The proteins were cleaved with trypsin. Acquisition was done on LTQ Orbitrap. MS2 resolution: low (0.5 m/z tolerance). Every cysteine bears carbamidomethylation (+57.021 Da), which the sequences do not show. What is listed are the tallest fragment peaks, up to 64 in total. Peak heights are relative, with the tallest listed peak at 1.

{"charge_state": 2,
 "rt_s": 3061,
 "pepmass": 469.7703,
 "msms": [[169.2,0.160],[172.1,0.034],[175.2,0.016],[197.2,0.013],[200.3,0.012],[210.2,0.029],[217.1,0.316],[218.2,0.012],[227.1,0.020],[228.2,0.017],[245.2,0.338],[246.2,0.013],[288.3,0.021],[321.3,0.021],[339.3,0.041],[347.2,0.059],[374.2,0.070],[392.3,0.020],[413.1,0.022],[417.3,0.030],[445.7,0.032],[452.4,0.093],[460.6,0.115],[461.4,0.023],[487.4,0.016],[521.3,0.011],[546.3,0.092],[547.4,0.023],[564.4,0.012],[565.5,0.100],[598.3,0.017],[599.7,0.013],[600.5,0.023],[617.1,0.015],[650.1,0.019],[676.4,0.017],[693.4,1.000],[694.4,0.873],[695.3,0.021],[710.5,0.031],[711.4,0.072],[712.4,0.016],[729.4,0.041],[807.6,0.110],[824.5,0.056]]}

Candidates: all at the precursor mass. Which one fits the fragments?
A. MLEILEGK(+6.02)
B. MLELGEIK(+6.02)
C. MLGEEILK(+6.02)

Option A: MLEILEGK(+6.02).

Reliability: secure, 99%
Annotated peaks: 210.2 = y2 +GK(+6.02) | 339.3 = y3 +E | 452.4 = y4 +L | 565.5 = y5 +I | 694.4 = y6 +E | 807.6 = y7 +L | 245.2 = b2 +ML | 374.2 = b3 +E | 600.5 = b5 +IL | 729.4 = b6 +E | 321.3 = y3-H2O | 711.4 = b6-H2O | 217.1 = a2 | 460.6 = precursor-H2O(2+) | 695.3 = y6 iso1 | 712.4 = b6-H2O iso1